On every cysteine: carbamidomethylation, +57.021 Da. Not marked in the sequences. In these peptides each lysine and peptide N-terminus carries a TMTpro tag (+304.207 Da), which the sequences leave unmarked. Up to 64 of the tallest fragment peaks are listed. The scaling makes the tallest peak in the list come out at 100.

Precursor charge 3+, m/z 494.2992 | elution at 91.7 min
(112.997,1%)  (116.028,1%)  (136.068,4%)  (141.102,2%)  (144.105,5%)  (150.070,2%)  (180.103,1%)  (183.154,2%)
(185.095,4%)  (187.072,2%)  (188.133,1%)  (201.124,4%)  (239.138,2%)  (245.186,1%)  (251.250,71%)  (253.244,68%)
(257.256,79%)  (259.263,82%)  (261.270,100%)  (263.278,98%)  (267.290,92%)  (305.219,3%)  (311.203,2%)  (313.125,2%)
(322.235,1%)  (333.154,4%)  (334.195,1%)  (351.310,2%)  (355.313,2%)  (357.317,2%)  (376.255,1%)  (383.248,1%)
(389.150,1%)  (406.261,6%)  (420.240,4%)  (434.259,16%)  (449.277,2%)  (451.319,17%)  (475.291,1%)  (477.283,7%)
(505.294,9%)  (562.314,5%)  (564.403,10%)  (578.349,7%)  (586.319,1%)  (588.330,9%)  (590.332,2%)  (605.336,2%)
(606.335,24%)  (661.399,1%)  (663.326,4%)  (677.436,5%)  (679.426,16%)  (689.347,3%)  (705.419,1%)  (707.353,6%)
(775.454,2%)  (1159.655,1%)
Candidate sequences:
* EATVPDLK	probable
PTMs: only the fixed ones
Calculated mass: 1479.8794 Da
Mass error: -2.4 ppm
Intensity explained: 14%
Bonds covered: 7 of 7
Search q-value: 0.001
Protein match: Iodotyrosine deiodinase 1 (Iyd, G3GU08)
Protein's organism: Cricetulus griseus
Observed mass: 1479.876 Da
Fragment annotation: {"y1": 451.319, "y2": 564.403, "y3": 679.426, "b1": 434.259, "b2": 505.294, "b3": 606.335, "b4": 705.419, "b3-H2O": 588.330, "a1": 406.261, "a3": 578.349}

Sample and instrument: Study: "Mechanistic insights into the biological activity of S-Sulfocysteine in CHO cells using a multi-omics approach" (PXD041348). Species of origin: Cricetulus griseus. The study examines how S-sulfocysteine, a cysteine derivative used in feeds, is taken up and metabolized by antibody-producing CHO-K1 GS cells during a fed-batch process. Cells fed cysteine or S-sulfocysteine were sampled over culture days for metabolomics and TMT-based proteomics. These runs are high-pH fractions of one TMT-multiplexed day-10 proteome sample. Sample conditions: run type: fraction series; strain: CHO-K1 GS; material: cells; extract: tryptic peptides, high pH reversed-phase fraction; fraction: fraction 2. Enzymatic digestion was performed using trypsin. The mass spectrometer was timsTOF Pro.